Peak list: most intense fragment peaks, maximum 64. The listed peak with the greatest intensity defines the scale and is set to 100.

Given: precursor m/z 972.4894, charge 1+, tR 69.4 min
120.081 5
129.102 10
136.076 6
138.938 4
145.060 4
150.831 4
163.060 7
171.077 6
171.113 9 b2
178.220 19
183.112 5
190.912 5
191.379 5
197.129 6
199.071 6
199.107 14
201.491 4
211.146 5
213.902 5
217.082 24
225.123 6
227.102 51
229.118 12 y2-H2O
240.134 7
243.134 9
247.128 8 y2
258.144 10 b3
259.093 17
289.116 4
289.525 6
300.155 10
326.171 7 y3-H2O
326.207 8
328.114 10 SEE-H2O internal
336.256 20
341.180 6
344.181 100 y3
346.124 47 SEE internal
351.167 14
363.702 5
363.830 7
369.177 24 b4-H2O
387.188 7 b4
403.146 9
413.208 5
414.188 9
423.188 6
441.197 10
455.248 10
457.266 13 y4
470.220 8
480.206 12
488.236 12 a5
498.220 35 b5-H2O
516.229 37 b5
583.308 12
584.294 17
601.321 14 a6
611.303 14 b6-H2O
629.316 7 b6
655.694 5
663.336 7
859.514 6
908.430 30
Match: GLSEEIPEV (very strong, 99%)
Mods: none
Precursor error: +1.0 ppm
Bond coverage: 6 of 8
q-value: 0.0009
Protein: Alkylglycerol monooxygenase (AGMO, Q6ZNB7)
Location: 312-320
Protein's organism: Homo sapiens
Stretches of unproven order: G1-L2, E8-V9

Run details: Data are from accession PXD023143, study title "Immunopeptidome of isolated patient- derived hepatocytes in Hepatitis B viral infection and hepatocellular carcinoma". Sample source (organism): Homo sapiens. Sample conditions: extract: HLA-I bound peptides (immunoprecipitation). Measurement was carried out with no protease digestion. Instrument = Orbitrap Fusion Lumos; fragmentation = HCD.